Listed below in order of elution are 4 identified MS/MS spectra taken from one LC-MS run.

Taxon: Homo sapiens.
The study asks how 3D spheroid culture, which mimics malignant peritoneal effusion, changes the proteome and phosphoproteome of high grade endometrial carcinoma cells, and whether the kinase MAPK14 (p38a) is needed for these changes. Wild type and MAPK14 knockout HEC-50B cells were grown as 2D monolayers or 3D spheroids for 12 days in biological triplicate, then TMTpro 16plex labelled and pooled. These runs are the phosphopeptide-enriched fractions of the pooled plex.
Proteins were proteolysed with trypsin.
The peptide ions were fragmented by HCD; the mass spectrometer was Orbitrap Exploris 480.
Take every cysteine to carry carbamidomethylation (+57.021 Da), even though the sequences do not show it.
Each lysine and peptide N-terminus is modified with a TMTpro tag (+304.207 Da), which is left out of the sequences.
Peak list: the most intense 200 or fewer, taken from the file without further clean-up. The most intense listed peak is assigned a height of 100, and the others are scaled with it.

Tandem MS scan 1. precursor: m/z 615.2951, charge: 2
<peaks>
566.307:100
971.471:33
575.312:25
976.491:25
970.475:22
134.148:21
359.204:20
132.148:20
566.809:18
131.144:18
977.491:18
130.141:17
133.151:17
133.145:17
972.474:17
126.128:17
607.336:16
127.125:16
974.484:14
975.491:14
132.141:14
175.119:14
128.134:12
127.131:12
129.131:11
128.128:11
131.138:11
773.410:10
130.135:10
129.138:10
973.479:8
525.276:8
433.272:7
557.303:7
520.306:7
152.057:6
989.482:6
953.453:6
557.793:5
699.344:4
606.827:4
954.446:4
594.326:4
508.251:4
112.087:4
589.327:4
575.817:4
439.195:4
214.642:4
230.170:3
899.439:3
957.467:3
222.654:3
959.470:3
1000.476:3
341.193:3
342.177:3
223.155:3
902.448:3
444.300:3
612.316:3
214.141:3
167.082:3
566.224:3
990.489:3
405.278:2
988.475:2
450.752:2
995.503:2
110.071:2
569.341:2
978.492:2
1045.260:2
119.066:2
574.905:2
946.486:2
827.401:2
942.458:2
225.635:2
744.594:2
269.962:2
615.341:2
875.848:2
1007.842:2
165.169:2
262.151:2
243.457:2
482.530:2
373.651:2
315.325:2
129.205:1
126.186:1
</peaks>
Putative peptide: QSSPS[Phospho]PSR (very high, 98%)
Calculated monoisotopic mass: 1228.5774 Da
Bond coverage: 6 of 7
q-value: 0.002
Measured neutral mass: 1228.576 Da
Fragment matches:
* 112.09 = immonium R-NH3
* 126.13 = reporter
* 127.13 = reporter
* 127.13 = reporter
* 128.13 = reporter
* 128.13 = reporter
* 129.13 = reporter
* 129.14 = reporter
* 130.14 = reporter
* 130.14 = reporter
* 131.14 = reporter
* 131.14 = reporter
* 132.14 = reporter
* 132.15 = reporter
* 133.15 = reporter
* 133.15 = reporter
* 134.15 = reporter
* 175.12 = y1
* 262.15 = y2
* 341.19 = y3-H2O
* 342.18 = y3-NH3
* 359.20 = y3
* 405.28 = a1
* 433.27 = b1
* 520.31 = b2
* 525.28 = y5-H3PO4
* 566.31 = precursor-H3PO4++
* 566.81 = precursor-H3PO4++ iso1
* 589.33 = b3-H2O
* 607.34 = b3
* 612.32 = y6-H3PO4
* 699.34 = y7-H3PO4
* 773.41 = b5-H3PO4

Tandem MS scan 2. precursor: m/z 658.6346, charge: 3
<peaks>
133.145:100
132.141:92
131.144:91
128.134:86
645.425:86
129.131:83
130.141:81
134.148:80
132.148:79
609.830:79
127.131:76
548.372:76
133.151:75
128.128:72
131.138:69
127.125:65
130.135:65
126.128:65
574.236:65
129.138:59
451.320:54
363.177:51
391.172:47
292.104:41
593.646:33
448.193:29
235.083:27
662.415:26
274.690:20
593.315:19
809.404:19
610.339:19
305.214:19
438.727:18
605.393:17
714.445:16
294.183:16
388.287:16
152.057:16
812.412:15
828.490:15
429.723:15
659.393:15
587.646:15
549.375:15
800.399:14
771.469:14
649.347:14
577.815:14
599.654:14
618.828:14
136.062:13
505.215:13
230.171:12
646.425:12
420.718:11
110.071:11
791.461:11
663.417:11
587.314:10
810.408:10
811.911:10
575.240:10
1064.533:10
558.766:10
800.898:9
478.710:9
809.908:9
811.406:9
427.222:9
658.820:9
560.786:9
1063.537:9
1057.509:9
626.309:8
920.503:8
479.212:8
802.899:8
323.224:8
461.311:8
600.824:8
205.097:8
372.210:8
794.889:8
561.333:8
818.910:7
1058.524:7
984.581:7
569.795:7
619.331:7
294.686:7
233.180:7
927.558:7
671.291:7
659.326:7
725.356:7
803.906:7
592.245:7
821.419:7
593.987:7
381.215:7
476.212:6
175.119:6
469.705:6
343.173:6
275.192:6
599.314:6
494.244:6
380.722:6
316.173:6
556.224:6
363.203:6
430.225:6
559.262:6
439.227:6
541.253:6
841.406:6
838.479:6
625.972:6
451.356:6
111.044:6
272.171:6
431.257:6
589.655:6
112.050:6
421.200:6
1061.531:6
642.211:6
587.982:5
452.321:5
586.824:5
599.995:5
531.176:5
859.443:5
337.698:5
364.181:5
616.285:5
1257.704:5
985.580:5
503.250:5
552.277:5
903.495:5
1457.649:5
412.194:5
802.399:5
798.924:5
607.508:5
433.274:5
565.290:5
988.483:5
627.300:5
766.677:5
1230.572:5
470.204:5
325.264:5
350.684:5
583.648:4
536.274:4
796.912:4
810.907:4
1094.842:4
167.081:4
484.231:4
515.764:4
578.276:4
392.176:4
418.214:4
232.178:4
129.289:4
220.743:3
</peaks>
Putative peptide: RGS[Phospho]SS[Phospho]DEEGGPK (high, 85%); RGS[Phospho]S[Phospho]SDEEGGPK (very low, 10%)
Calculated monoisotopic mass: 1972.8790 Da
Bond coverage: 8 of 11
Measured neutral mass: 1972.882 Da
Fragment matches, taking the likeliest candidate:
* 126.13 = reporter
* 127.13 = reporter
* 127.13 = reporter
* 128.13 = reporter
* 128.13 = reporter
* 129.13 = reporter
* 129.14 = reporter
* 130.14 = reporter
* 130.14 = reporter
* 131.14 = reporter
* 131.14 = reporter
* 132.14 = reporter
* 132.15 = reporter
* 133.15 = reporter
* 133.15 = reporter
* 134.15 = reporter
* 274.69 = y2++
* 275.19 = y2++ iso1
* 294.18 = b3-H3PO4++
* 294.69 = b3-H3PO4++ iso1
* 305.21 = intact tag
* 337.70 = b4-H3PO4++
* 343.17 = b3++
* 421.20 = b5-H3PO4++
* 451.32 = y1
* 452.32 = y1 iso1
* 461.31 = b1
* 478.71 = b6-H3PO4++
* 479.21 = b6-H3PO4++ iso1
* 548.37 = y2
* 549.38 = y2 iso1
* 605.39 = y3
* 625.97 = precursor-H3PO4+++
* 626.31 = precursor-H3PO4+++ iso1
* 662.42 = y4
* 663.42 = y4 iso1
* 791.46 = y5
* 920.50 = y6

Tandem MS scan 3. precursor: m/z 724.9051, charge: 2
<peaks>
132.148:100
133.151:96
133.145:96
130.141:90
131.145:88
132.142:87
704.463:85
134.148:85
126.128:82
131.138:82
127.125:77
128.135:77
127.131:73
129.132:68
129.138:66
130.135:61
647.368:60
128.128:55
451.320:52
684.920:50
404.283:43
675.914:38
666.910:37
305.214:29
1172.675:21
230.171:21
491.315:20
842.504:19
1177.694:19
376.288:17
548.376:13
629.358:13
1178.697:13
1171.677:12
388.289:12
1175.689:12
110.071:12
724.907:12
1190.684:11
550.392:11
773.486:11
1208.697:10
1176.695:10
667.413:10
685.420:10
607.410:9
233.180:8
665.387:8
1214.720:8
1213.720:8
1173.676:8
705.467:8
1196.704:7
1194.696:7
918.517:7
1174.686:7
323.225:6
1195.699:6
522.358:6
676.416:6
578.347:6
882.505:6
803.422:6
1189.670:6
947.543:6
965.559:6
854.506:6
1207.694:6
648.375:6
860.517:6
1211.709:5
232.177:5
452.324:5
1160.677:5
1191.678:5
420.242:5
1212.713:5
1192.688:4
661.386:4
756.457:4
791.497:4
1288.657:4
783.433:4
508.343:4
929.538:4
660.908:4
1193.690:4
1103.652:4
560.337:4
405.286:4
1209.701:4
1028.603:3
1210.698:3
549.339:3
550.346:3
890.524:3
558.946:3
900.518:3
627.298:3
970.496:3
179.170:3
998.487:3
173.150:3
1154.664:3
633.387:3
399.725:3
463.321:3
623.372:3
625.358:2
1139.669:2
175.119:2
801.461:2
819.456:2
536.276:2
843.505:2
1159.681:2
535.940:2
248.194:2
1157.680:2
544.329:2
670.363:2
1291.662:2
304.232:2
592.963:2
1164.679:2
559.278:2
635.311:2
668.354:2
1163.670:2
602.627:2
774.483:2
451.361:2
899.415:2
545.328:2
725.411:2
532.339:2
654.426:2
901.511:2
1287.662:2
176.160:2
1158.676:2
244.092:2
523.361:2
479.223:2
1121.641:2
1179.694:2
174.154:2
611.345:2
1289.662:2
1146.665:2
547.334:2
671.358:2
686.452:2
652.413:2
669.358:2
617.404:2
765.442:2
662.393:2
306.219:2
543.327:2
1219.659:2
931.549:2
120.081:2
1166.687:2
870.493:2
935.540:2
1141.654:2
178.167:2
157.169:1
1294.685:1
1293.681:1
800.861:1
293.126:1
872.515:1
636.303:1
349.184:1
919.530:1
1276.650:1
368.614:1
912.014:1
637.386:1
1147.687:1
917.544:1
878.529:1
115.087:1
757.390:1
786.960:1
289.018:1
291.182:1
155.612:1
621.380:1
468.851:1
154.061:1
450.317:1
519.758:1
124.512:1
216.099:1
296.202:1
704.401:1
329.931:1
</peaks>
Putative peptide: VSSS[Phospho]PGVK (high, 90%); VSS[Phospho]SPGVK (very low, 10%)
Calculated monoisotopic mass: 1447.7933 Da
Bond coverage: 7 of 7
Measured neutral mass: 1447.796 Da
Fragment matches, taking the likeliest candidate:
* 126.13 = reporter
* 127.13 = reporter
* 127.13 = reporter
* 128.13 = reporter
* 128.14 = reporter
* 129.13 = reporter
* 129.14 = reporter
* 130.14 = reporter
* 130.14 = reporter
* 131.14 = reporter
* 131.15 = reporter
* 132.14 = reporter
* 132.15 = reporter
* 133.15 = reporter
* 133.15 = reporter
* 134.15 = reporter
* 305.21 = intact tag
* 306.22 = intact tag iso1
* 376.29 = a1
* 404.28 = b1
* 405.29 = b1 iso1
* 451.32 = y1
* 452.32 = y1 iso1
* 463.32 = a2
* 491.32 = b2
* 550.39 = y2
* 560.34 = b3-H2O
* 578.35 = b3
* 607.41 = y3
* 647.37 = b4-H3PO4
* 648.38 = b4-H3PO4 iso1
* 675.91 = precursor-H3PO4++
* 676.42 = precursor-H3PO4++ iso1
* 686.45 = y4-H2O
* 704.46 = y4
* 705.47 = y4 iso1
* 724.91 = precursor++
* 725.41 = precursor++ iso1
* 773.49 = y5-H3PO4
* 774.48 = y5-H3PO4 iso1
* 860.52 = y6-H3PO4
* 899.42 = b6
* 900.52 = b7-H3PO4
* 947.54 = y7-H3PO4
* 970.50 = a7
* 998.49 = b7

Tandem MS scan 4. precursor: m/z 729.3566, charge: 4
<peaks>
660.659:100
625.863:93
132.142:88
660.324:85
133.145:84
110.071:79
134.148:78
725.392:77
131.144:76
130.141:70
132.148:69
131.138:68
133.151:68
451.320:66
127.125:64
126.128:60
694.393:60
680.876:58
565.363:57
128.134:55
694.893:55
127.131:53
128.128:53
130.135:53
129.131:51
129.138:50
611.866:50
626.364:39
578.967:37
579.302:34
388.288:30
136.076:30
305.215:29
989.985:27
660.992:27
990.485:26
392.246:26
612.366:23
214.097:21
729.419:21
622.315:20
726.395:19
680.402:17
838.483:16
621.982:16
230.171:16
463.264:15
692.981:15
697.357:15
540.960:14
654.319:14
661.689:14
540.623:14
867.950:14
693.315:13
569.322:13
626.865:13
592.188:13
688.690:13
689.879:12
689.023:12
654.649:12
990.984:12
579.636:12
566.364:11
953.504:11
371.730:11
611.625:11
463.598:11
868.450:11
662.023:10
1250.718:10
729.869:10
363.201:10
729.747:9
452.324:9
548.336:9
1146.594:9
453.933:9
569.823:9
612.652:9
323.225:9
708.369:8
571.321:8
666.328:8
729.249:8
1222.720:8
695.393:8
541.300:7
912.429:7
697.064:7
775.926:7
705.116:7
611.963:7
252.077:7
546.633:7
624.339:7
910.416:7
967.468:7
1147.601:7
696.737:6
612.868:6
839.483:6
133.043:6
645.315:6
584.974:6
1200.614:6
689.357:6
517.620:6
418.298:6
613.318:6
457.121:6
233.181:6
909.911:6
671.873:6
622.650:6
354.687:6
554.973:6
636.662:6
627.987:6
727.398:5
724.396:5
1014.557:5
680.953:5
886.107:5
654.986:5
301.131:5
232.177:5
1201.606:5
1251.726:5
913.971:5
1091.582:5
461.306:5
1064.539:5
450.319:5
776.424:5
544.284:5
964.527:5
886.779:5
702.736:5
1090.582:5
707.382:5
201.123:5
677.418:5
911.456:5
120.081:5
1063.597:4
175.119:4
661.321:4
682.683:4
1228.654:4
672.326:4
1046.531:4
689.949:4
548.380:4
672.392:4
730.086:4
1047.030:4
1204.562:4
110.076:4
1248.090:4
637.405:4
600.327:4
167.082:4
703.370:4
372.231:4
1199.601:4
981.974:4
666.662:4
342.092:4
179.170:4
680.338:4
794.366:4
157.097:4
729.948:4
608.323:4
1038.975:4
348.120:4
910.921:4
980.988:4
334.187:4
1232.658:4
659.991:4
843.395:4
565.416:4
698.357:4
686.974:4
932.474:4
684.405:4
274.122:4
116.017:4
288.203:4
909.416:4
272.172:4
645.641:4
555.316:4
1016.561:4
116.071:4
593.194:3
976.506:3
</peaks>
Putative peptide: SPPRPSPGGLHYS[Phospho]DEDICNK (very high, 99%)
Calculated monoisotopic mass: 2913.3978 Da
Bond coverage: 12 of 19
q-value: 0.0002
Measured neutral mass: 2913.397 Da
Fragment matches:
* 110.07 = immonium H
* 126.13 = reporter
* 127.13 = reporter
* 127.13 = reporter
* 128.13 = reporter
* 128.13 = reporter
* 129.13 = reporter
* 129.14 = reporter
* 130.14 = reporter
* 130.14 = reporter
* 131.14 = reporter
* 131.14 = reporter
* 132.14 = reporter
* 132.15 = reporter
* 133.04 = immonium C(cam)
* 133.15 = reporter
* 133.15 = reporter
* 134.15 = reporter
* 136.08 = immonium Y
* 274.12 = int IC
* 301.13 = int HY
* 305.22 = intact tag
* 354.69 = y3-NH3++
* 363.20 = y3++
* 371.73 = b4++
* 372.23 = b4++ iso1
* 392.25 = b1
* 451.32 = y1
* 452.32 = y1 iso1
* 461.31 = a2
* 463.26 = b11+++
* 463.60 = b11+++ iso1
* 517.62 = b12+++
* 548.34 = y2-NH3
* 565.36 = y2
* 566.36 = y2 iso1
* 569.32 = b9++
* 569.82 = b9++ iso1
* 611.63 = b14+++
* 611.96 = b14+++ iso1
* 625.86 = b10++
* 626.36 = b10++ iso1
* 626.87 = b10++ iso2
* 692.98 = b16+++
* 693.32 = b16+++ iso1
* 694.39 = b11++
* 694.89 = b11++ iso1
* 695.39 = b11++ iso2
* 707.38 = y3-H2O
* 708.37 = y3-NH3
* 725.39 = y3
* 726.40 = y3 iso1
* 727.40 = y3 iso2
* 775.93 = b12++
* 776.42 = b12++ iso1
* 838.48 = y4
* 839.48 = y4 iso1
* 867.95 = b14-H3PO4++
* 868.45 = b14-H3PO4++ iso1
* 932.47 = b15-H3PO4++
* 953.50 = y5
* 989.99 = b16-H3PO4++
* 990.49 = b16-H3PO4++ iso1
* 990.98 = b16-H3PO4++ iso2
* 1038.98 = b16++
* 1046.53 = b17-H3PO4++
* 1047.03 = b17-H3PO4++ iso1
* 1064.54 = y6-H2O
* 1204.56 = y18-H2O++
* 1222.72 = a10
* 1250.72 = b10
* 1251.73 = b10 iso1